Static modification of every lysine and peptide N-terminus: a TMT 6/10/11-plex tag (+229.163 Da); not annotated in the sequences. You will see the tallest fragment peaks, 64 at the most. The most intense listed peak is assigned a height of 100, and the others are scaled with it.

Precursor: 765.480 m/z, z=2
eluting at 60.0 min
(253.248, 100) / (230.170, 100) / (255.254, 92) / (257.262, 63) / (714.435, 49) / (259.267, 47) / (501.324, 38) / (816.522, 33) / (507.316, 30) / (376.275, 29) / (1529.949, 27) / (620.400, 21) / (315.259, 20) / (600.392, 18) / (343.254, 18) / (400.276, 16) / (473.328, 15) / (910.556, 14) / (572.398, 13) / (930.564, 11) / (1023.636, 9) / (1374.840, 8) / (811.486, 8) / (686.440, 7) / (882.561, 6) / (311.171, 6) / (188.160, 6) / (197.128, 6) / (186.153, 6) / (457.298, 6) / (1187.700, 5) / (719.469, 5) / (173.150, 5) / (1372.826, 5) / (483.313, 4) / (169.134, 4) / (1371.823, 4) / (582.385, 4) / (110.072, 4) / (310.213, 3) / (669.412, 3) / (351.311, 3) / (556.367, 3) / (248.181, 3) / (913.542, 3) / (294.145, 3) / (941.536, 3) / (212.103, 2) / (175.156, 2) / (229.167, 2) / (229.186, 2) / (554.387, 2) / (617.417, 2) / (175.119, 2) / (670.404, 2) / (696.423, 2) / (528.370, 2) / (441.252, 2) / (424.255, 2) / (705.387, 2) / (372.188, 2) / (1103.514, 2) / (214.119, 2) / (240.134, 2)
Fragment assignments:
  376.28 y1
  507.32 y2
  620.40 y3
  719.47 y4
  816.52 y5
  930.56 y6
  1187.70 y9
  343.25 b1
  400.28 b2
  501.32 b3
  600.39 b4
  714.44 b5
  811.49 b6
  910.56 b7
  1023.64 b8
  913.54 y6-NH3
  483.31 b3-H2O
  582.39 b4-H2O
  696.42 b5-H2O
  315.26 a1
  473.33 a3
  572.40 a4
  686.44 a5
  882.56 a7
  1529.95 precursor
  310.21 int PVI
  311.17 int VNP
  372.19 int GTVN
  424.26 int NPVI
  441.25 int PVIM
  230.17 tag ion
Call: IGTVNPVIMK
Match confidence: 99%
Close rivals: -
Modified residues: only the fixed ones
Molecular formula: C64[13C]8H126N14[15N]2O17S
Theoretical neutral mass: 1528.9417 Da
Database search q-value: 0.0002
Source protein: GRAM domain-containing protein (KIW84_033158, A0A9D5B3C0)
Position in protein: 220-229
Taxon: Pisum sativum
Order taken from the database: none

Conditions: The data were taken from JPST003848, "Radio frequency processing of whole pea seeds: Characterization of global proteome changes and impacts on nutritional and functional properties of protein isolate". The analysed material came from Lathyrus oleraceus subsp. oleraceus. The sample: material: seed protein isolate. The peptides result from digestion with trypsin. Acquisition was done on Q Exactive.